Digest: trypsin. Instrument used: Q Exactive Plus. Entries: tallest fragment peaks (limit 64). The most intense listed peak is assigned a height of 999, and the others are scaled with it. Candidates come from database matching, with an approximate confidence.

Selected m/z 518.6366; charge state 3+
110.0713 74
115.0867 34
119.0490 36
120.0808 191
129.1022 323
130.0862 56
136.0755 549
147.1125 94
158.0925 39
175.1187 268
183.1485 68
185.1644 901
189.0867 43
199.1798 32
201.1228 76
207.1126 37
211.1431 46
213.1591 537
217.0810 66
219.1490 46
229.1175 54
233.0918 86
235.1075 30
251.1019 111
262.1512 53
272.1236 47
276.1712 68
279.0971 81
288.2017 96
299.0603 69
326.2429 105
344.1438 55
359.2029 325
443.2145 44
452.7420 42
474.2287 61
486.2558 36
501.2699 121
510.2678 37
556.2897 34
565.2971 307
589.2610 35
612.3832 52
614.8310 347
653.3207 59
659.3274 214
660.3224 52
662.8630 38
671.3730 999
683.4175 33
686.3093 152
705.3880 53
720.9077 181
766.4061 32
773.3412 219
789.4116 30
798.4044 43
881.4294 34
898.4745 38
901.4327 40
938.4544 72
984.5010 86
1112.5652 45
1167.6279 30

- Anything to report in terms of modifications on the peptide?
  Nope.

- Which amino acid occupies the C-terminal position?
  Arginine, R.

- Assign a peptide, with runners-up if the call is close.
  IVLVQSVRPGGAAMR 99%

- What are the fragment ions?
  158.0925: y1-17
175.1187: y1
185.1644: a2
213.1591: b2
326.2429: b3
501.2699: y10^2+
556.2897: y11-18^2+
565.2971: y11^2+
614.8310: y12^2+
659.3274: y7
662.8630: y13-17^2+
671.3730: y13^2+
720.9077: y14^2+
798.4044: y8-17
984.5010: y10-17
1112.5652: y11-17